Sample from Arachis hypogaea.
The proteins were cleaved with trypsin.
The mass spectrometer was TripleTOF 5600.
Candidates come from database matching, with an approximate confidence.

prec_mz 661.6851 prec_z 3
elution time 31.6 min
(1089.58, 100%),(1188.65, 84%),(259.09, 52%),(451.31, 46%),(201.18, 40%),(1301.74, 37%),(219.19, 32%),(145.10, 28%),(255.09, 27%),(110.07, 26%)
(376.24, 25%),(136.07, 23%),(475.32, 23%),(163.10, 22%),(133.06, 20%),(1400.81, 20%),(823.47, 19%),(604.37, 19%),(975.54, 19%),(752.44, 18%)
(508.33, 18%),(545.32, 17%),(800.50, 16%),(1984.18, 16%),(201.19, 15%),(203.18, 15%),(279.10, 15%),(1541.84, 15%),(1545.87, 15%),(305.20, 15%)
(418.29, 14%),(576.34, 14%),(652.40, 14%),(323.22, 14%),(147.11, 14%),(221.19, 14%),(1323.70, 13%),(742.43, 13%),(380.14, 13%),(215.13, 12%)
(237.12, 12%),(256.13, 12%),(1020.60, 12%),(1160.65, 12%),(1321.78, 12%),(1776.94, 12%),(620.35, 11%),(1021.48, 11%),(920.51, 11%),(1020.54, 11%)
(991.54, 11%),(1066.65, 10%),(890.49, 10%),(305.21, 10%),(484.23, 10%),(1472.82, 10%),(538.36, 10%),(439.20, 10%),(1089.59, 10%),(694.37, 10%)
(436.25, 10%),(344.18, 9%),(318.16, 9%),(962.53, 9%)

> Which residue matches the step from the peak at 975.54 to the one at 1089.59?
Peak-to-peak difference 114.05; matches asparagine (N), residue mass 114.04.

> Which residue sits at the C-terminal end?
N, asparagine.

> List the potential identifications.
1. (+304.21)-RDGQTLNVLVTYDAN, 99%

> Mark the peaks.
133.06 (y1), 576.34 (b2), 975.54 (b6), 1089.59 (b7), 1188.65 (b8), 1301.74 (b9), 1400.81 (b10), 890.49 (b13++), 742.43 (b11-H2O++), 380.14 (int. TYD), 136.07 (Y immonium)

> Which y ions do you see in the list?
y1.

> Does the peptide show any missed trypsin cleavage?
Yes: after R1 (1 in all).

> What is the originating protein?
Legume lectin domain-containing protein (Ahy_A09g041438, A0A445BCR7), residues 194 to 208; the same sequence is also encoded elsewhere (other genes: 1).